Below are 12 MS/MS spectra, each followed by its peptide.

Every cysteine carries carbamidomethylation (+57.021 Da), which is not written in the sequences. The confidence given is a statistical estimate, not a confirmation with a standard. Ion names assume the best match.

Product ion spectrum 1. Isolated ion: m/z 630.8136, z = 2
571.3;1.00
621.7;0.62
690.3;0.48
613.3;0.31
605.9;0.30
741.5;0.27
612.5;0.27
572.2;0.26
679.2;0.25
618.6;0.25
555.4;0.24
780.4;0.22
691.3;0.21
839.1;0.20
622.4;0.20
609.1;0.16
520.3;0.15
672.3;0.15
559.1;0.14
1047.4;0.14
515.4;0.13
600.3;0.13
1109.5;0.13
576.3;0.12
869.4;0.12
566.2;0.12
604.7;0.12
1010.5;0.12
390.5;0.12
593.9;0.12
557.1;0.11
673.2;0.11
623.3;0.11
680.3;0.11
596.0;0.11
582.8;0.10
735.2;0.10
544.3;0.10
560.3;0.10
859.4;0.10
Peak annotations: 571.3 [y5] | 741.5 [y7] | 869.4 [y8] | 520.3 [b4] | 690.3 [b6] | 559.1 [b5-H2O] | 672.3 [b6-H2O] | 621.7 [precursor-H2O 2+] | 572.2 [y5 isotope] | 691.3 [b6 isotope]
Likeliest peptide: FDEQGLPADLR
ID confidence: strong, 90%
Mods: none; Cleavages seen: 3 of 10; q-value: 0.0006; Protein match: Lipoxygenase (KP509_04G079400, A0A8T2UUG6); Taxon: Ceratopteris richardii; Measured neutral mass: 1259.613 Da; Order taken from the database: F1-E3, G5-L6, P7-R11

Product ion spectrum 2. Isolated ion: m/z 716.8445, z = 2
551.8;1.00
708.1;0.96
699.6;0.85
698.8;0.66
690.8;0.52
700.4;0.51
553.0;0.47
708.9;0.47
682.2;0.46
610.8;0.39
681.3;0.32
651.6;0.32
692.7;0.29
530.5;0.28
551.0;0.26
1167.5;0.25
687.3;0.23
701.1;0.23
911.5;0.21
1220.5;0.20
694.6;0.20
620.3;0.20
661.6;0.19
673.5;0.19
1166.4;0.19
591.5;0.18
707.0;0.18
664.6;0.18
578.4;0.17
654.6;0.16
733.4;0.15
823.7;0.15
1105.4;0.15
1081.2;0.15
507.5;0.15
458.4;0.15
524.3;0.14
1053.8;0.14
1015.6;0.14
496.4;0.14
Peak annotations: 661.6 [y6] | 1166.4 [y10] | 708.1 [precursor-H2O 2+]
Likeliest peptide: HELNYDQTSLGR
ID confidence: strong, 90%
Mods: none; Cleavages seen: 2 of 11; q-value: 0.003; Measured neutral mass: 1431.674 Da; Order taken from the database: H1-E2, L3-D6, Q7-R12

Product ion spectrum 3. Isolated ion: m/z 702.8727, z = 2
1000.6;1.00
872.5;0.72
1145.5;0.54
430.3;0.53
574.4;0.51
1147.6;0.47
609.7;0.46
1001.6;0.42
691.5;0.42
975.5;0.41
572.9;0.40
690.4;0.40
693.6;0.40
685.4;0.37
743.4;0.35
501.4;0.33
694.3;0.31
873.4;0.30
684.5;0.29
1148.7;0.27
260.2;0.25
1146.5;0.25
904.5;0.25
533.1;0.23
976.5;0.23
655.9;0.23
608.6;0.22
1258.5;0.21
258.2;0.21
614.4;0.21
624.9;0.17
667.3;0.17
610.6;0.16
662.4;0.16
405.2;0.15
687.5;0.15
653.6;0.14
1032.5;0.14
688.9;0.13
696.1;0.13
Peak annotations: 260.2 [y2] | 430.3 [y4] | 501.4 [y5] | 614.4 [y6] | 743.4 [y7] | 872.5 [y8] | 1000.6 [y9] | 1147.6 [y10] | 574.4 [y10 2+] | 609.7 [y11 2+] | 258.2 [b3] | 405.2 [b4] | 533.1 [b5] | 662.4 [b6] | 904.5 [b8] | 975.5 [b9] | 1032.5 [b10] | 1145.5 [b11] | 1258.5 [b12] | 693.6 [precursor-H2O 2+] | 873.4 [y8 isotope] | 976.5 [b9 isotope] | 1001.6 [y9 isotope] | 1146.5 [b11 isotope] | 1148.7 [y10 isotope]
Likeliest peptide: DAAFQEELAGILK
ID confidence: very strong, 99%
Mods: none; Cleavages seen: 11 of 12; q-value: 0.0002; Protein match: Tryptophan synthase (KP509_06G074900, A0A8T2UP69); Taxon: Ceratopteris richardii; Measured neutral mass: 1403.731 Da; Order taken from the database: D1-A2

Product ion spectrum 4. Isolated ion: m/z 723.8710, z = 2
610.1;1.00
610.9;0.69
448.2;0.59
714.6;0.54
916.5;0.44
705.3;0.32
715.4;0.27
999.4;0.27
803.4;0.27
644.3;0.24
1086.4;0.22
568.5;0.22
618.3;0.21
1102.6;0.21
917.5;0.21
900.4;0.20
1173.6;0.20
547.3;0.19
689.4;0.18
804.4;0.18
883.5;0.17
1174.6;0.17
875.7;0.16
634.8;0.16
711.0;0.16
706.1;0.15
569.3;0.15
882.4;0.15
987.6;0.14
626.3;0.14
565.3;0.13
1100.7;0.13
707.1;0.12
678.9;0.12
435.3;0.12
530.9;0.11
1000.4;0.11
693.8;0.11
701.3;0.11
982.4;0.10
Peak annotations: 448.2 [y4] | 547.3 [y5] | 618.3 [y6] | 689.4 [y7] | 803.4 [y8] | 916.5 [y9] | 987.6 [y10] | 1102.6 [y11] | 644.3 [b6] | 900.4 [b9] | 999.4 [b10] | 1086.4 [b11] | 626.3 [b6-H2O] | 882.4 [b9-H2O] | 883.5 [b9-NH3] | 982.4 [b10-NH3] | 1173.6 [y12 or b12] | 714.6 [precursor-H2O 2+] | 917.5 [y9 isotope] | 1000.4 [b10 isotope]
Likeliest peptide: SWADALNAAVSSVR
ID confidence: very strong, 99%
Mods: none; Cleavages seen: 9 of 13; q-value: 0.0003; Protein match: 3,4-dihydroxy-2-butanone kinase (KP509_04G100300, A0A8T2UVN3); Taxon: Ceratopteris richardii; Measured neutral mass: 1445.727 Da; Order taken from the database: S1-A3, S12-R14

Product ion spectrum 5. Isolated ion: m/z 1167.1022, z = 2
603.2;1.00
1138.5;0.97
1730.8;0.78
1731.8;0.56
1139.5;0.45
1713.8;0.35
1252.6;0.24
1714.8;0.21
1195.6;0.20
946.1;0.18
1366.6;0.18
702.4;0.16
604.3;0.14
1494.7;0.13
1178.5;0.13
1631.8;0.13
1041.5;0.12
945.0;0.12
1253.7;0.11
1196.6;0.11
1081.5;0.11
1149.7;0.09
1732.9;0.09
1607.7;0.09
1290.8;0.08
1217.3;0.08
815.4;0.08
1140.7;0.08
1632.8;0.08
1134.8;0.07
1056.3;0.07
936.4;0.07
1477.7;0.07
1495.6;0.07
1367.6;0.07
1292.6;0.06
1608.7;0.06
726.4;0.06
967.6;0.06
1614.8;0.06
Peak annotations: 603.2 [y5] | 702.4 [y6] | 815.4 [y7] | 1041.5 [y9] | 1138.5 [y10] | 1252.6 [y11] | 1366.6 [y12] | 1494.7 [y13] | 1607.7 [y14] | 726.4 [b7] | 967.6 [b9] | 1081.5 [b10] | 1195.6 [b11] | 1292.6 [b12] | 1631.8 [b15] | 1730.8 [b16] | 1477.7 [y13-NH3] | 1178.5 [b11-NH3] | 1614.8 [b15-NH3] | 1713.8 [b16-NH3] | 604.3 [y5 isotope] | 1139.5 [y10 isotope] | 1196.6 [b11 isotope] | 1253.7 [y11 isotope] | 1367.6 [y12 isotope] | 1495.6 [y13 isotope] | 1608.7 [y14 isotope] | 1632.8 [b15 isotope] | 1714.8 [b16-NH3 isotope] | 1731.8 [b16 isotope]
Likeliest peptide: LIGEAELLQNNPPELVPSEDR
ID confidence: strong, 90%
Mods: none; Cleavages seen: 9 of 20; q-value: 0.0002; Protein match: Acetylornithine deacetylase (KP509_16G001800, A0A8T2SXP1); Taxon: Ceratopteris richardii; Measured neutral mass: 2332.190 Da; Order taken from the database: L1-L7, P13-E14, P17-R21

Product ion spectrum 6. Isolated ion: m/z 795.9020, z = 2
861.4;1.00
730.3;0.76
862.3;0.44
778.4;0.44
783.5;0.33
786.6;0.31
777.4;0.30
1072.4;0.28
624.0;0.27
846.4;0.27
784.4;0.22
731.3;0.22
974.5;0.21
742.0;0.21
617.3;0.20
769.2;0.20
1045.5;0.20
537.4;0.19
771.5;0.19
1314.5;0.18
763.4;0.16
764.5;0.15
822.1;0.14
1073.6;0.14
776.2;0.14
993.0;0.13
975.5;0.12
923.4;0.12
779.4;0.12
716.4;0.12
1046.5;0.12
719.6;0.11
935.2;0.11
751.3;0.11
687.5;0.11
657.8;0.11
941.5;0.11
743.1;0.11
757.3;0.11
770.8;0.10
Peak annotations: 861.4 [y9] | 974.5 [y10] | 1045.5 [y11] | 617.3 [b6] | 730.3 [b7] | 941.5 [b10] | 923.4 [b10-H2O] | 786.6 [precursor-H2O 2+] | 731.3 [b7 isotope] | 862.3 [y9 isotope] | 975.5 [y10 isotope] | 1046.5 [y11 isotope]
Likeliest peptide: GFDLIALPGGM(+15.99)PGSSR
ID confidence: strong, 85%
Mods: oxidation on M11; Cleavages seen: 4 of 15; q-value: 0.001; Measured neutral mass: 1589.789 Da; Order taken from the database: G1-I5, P8-G10, M11-R16

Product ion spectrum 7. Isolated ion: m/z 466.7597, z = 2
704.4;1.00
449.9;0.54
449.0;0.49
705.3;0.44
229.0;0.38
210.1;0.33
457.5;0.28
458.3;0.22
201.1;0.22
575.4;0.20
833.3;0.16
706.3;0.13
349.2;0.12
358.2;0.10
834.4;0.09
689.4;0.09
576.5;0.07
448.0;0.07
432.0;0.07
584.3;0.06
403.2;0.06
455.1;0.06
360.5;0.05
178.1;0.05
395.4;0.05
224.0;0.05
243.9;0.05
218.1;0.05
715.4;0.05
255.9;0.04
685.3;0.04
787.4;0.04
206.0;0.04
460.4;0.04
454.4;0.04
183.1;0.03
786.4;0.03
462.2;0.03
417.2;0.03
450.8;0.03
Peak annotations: 218.1 [y2] | 349.2 [y3] | 462.2 [y4] | 575.4 [y5] | 704.4 [y6] | 833.3 [y7] | 417.2 [y7 2+] | 229.0 [b2] | 358.2 [b3] | 584.3 [b5] | 715.4 [b6] | 786.4 [b7] | 201.1 [a2 or y2-NH3] | 576.5 [y5 isotope] | 705.3 [y6 isotope] | 834.4 [y7 isotope]
Likeliest peptide: VEELIMAK
ID confidence: very strong, 99%
Mods: none; Cleavages seen: 7 of 7; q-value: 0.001; Measured neutral mass: 931.505 Da; Order taken from the database: none

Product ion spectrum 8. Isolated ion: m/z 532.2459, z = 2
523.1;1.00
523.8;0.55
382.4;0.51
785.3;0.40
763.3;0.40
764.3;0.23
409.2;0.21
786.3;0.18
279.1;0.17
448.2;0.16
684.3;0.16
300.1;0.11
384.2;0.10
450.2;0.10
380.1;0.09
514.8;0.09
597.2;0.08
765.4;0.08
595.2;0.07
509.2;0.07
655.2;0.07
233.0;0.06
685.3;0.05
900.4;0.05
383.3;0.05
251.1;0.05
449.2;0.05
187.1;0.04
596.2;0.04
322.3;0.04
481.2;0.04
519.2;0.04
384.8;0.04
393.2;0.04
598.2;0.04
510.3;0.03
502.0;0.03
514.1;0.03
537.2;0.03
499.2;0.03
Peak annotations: 322.3 [y2] | 409.2 [y3] | 537.2 [y4] | 684.3 [y5] | 785.3 [y6] | 393.2 [y6 2+] | 900.4 [y7] | 279.1 [b2] | 380.1 [b3] | 655.2 [b5] | 519.2 [y4-H2O] | 384.2 [y6-H2O 2+] | 509.2 [b4-H2O] | 251.1 [a2] | 499.2 [a4] | 523.1 [precursor-H2O 2+] | 685.3 [y5 isotope] | 786.3 [y6 isotope]
Likeliest peptide: YDTFQSFR
ID confidence: very strong, 99%
Mods: none; Cleavages seen: 6 of 7; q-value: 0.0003; Protein match: FAD-binding PCMH-type domain-containing protein (KP509_10G012700, A0A8T2TW97); Taxon: Ceratopteris richardii; Measured neutral mass: 1062.477 Da; Order taken from the database: F7-R8

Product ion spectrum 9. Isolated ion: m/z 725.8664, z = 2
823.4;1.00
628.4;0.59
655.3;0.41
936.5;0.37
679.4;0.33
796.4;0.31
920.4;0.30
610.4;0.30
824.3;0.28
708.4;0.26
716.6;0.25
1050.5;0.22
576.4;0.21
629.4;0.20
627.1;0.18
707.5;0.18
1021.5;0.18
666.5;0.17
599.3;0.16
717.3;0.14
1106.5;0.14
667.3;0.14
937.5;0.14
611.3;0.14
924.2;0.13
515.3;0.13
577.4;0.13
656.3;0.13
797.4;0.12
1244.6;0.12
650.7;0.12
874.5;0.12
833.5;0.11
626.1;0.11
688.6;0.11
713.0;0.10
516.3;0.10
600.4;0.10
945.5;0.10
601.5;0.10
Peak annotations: 655.3 [y6] | 823.4 [y8] | 936.5 [y9] | 1050.5 [y10] | 515.3 [b5] | 628.4 [b6] | 796.4 [b8] | 1244.6 [b12] | 610.4 [b6-H2O] | 707.5 [b7-H2O] | 708.4 [b7-NH3] | 629.4 [b6 isotope] | 656.3 [y6 isotope] | 797.4 [b8 isotope] | 824.3 [y8 isotope] | 937.5 [y9 isotope]
Likeliest peptide: STVINLPAPSYTMG
ID confidence: strong, 90%
Mods: none; Cleavages seen: 5 of 13; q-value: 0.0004; Protein match: NADP-dependent glyceraldehyde-3-phosphate dehydrogenase (KP509_07G028200, A0A8T2UGD2); Taxon: Ceratopteris richardii; Measured neutral mass: 1449.718 Da; Order taken from the database: S1-I4, P7-A8, P9-T12, M13-G14

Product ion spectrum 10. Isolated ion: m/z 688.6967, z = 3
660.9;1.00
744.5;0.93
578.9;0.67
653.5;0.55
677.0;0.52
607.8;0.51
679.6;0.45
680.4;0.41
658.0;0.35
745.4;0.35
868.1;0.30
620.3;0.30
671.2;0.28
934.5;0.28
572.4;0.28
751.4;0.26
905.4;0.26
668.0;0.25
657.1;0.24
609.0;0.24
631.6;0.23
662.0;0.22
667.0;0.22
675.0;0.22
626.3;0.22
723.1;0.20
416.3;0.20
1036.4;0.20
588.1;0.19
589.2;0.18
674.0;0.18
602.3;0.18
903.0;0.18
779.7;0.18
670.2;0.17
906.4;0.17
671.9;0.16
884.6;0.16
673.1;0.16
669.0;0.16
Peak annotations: 620.3 [y5] | 751.4 [y6] | 1036.4 [y9] | 660.9 [y11 2+] | 744.5 [b6] | 572.4 [b9 2+] | 607.8 [b10 2+] | 723.1 [b12 2+] | 602.3 [y5-H2O or b15 3+] | 745.4 [b6 isotope]
Likeliest peptide: RLFVLDFHDAVMPYVNK
ID confidence: strong, 90%
Mods: none; Cleavages seen: 6 of 16; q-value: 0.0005; Protein match: Lipoxygenase (KP509_38G012900, A0A8T2Q1X5); Taxon: Ceratopteris richardii; Measured neutral mass: 2063.068 Da; Order taken from the database: R1-D6, F7-H8, P13-K17

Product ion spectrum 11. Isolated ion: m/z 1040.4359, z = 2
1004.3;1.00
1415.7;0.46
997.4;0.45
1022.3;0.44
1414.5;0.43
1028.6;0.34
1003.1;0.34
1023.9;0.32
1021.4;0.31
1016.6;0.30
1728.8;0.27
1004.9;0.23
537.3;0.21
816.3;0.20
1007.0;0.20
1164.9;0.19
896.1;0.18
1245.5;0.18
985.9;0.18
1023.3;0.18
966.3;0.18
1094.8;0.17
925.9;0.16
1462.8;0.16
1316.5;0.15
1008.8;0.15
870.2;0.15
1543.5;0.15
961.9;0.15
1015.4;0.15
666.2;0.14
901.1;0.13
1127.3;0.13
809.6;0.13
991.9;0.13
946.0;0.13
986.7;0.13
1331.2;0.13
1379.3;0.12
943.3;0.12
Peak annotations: 537.3 [y5] | 666.2 [y6] | 1022.3 [y10] | 943.3 [b9] | 1414.5 [b14] | 1543.5 [b15] | 1728.8 [b17] | 1003.1 [y19-H2O 2+] | 1023.3 [y10 isotope]
Likeliest peptide: GVEEVKDEGDADAVEGQGEM(+15.99)
ID confidence: strong, 90%
Mods: oxidation on M20; Cleavages seen: 5 of 19; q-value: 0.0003; Protein match: Scaffold protein Nfu/NifU N-terminal domain-containing protein (KP509_23G084400, A0A8T2S1T4); Taxon: Ceratopteris richardii; Measured neutral mass: 2078.857 Da; Order taken from the database: G1-G9, A11-V14, G16-Q17, G18-M20

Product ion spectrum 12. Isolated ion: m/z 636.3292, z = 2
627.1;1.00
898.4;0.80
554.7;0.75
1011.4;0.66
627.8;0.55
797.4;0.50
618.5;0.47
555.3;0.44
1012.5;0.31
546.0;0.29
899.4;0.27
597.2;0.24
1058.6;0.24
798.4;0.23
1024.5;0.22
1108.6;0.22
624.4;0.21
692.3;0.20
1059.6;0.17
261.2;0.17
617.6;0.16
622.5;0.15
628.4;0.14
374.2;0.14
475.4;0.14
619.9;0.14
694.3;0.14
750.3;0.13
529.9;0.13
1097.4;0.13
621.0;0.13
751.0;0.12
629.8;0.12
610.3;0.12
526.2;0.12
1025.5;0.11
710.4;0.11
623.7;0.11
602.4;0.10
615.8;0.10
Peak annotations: 597.2 [y5] | 710.4 [y6] | 797.4 [y7] | 898.4 [y8] | 1011.4 [y9] | 1108.6 [y10] | 554.7 [y10 2+] | 261.2 [b2] | 374.2 [b3] | 475.4 [b4] | 1024.5 [b9] | 692.3 [y6-H2O] | 627.1 [precursor-H2O 2+] | 798.4 [y7 isotope] | 899.4 [y8 isotope] | 1012.5 [y9 isotope] | 1025.5 [b9 isotope]
Likeliest peptide: YPLTSLGYETK
ID confidence: very strong, 99%
Mods: none; Cleavages seen: 7 of 10; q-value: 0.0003; Protein match: Small ribosomal subunit protein uS9c (KP509_15G045500, A0A8T2T6M5); Taxon: Ceratopteris richardii; Measured neutral mass: 1270.644 Da; Order taken from the database: G7-E9, T10-K11

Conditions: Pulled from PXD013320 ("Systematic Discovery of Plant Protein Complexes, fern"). Sample organism: Ceratopteris richardii. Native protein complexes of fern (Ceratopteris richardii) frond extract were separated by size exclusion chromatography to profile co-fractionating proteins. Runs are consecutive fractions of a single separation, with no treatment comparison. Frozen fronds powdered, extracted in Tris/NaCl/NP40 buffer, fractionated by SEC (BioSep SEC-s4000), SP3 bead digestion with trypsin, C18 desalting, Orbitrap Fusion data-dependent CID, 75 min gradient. Protease used: trypsin. The data come from Orbitrap Fusion. The fragment scans are low resolution (about ±0.5 m/z).